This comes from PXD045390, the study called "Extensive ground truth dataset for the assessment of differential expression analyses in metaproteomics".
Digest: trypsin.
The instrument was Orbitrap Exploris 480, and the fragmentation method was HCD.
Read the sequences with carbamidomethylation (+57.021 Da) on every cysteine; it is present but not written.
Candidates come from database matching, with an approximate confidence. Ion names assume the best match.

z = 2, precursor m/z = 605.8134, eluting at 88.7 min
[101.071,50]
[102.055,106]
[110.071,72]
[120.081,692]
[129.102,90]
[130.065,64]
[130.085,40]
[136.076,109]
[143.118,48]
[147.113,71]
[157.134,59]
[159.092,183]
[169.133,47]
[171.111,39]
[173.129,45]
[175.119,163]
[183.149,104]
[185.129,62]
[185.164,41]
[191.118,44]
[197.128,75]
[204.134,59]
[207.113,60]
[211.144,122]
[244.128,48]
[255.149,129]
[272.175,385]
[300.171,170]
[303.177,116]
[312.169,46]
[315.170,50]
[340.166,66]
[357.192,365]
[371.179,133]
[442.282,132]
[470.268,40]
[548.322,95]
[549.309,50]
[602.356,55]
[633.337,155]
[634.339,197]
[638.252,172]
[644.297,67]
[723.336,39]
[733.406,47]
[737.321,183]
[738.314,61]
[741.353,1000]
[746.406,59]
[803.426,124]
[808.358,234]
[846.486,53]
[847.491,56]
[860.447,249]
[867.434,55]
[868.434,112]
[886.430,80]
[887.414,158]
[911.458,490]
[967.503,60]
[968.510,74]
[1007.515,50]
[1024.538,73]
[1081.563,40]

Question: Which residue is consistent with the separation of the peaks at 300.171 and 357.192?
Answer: The difference is 57.021, which corresponds to glycine (G), residue mass 57.021.

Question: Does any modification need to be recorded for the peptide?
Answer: Modifications to report: none.

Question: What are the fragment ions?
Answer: 741.353 [y7]; 911.458 [y9]; 272.175 [a2]; 357.192 [b3]; 159.092 [immonium W]; 300.171 [b2]; 175.119 [y1]; 371.179 [y7²⁺]; 211.144 [int(LP)]; 303.177 [y3]; 102.055 [immonium E]; 183.149 [int(LP-CO)]; 1024.538 [y10]; 644.297 [y6]; 1007.515 [y10-NH3]; 143.118 [int(LG-CO)]; 723.336 [y7-H2O]; 171.111 [int(LG)]

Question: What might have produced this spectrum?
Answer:
1. WLGLPPEDGAR | 99%
Looks chimeric with: DGGHDGVVAFGGGSGLDLGK (3+), giving 147.113 [y1]; 204.134 [y2]; 638.252 [b7]; 737.321 [b8]; 746.406 [y8]; 803.426 [y9]; 808.358 [b9]; 860.447 [y10]